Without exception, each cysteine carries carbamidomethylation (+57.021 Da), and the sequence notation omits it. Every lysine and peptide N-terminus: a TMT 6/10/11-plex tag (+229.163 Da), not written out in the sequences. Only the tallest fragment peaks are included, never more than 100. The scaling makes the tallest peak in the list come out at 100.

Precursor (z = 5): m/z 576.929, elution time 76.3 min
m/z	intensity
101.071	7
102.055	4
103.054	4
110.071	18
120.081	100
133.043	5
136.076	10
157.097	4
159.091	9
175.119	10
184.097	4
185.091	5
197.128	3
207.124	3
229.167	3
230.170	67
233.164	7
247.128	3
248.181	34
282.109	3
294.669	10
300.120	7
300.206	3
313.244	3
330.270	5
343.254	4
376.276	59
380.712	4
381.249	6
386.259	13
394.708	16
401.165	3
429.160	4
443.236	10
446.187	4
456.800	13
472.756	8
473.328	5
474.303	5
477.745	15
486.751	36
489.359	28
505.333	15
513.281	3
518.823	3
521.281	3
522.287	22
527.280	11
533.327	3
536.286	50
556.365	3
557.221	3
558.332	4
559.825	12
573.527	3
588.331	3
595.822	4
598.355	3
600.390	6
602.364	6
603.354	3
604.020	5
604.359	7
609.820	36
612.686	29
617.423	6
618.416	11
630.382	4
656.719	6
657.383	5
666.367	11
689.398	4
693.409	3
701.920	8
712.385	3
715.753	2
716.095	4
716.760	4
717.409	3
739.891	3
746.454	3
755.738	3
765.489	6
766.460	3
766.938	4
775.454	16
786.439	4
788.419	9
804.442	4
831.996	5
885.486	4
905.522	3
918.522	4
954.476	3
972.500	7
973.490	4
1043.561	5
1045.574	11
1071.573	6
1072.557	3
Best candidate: RSDAEPSVFLFKPSDEQLK (confidence 99%)
Molecular formula: C122[13C]12H213N28[15N]3O38
Monoisotopic mass: 2879.6001 Da
Bonds covered: 13 of 18
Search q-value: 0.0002
From protein: IGK protein (IGK, Q05B55)
Taxon: Bos taurus
Observed mass: 2879.609 Da
Fragment ions: 101.071 is Q immonium, 102.055 is E immonium, 120.081 is F immonium, 157.097 is internal PS-CO, 185.091 is internal PS, 230.170 is tag ion, 282.109 is internal PSD-H2O, 294.669 is b3^2+, 300.120 is internal PSD, 376.276 is y1, 394.708 is b5^2+, 429.160 is internal PSDE, 443.236 is b6^2+, 477.745 is b7-H2O^2+, 486.751 is b7^2+, 489.359 is y2, 505.333 is internal FK, 527.280 is b8-H2O^2+, 536.286 is b8^2+, 557.221 is internal PSDEQ, 573.527 is precursor-NH3^5+, 588.331 is b3, 600.390 is y3-NH3, 604.020 is y11^3+, 604.359 is y11^3+ isotope, 609.820 is b9^2+, 612.686 is b12^3+, 617.423 is y3, 618.416 is internal LFK, 666.367 is b10^2+, 693.409 is y8-NH3^2+, 701.920 is y8^2+, 712.385 is b15^3+, 739.891 is b11^2+, 765.489 is internal FLFK, 766.938 is y9-NH3^2+, 775.454 is y9^2+, 831.996 is y10^2+, 905.522 is y11^2+, 918.522 is b12^2+, 954.476 is b7-H2O, 972.500 is b7, 1045.574 is y7, 1071.573 is b8

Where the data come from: This one is from Bos taurus. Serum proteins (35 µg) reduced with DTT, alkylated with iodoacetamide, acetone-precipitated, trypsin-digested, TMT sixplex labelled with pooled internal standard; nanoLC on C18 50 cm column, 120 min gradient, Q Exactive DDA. Conditions of this sample: material: serum; time: 12-24 h after calving; mixed groups: retained placenta and physiologic puerperium samples plus pooled internal standard. Enzyme used for proteolysis: trypsin. Source instrument: Q Exactive.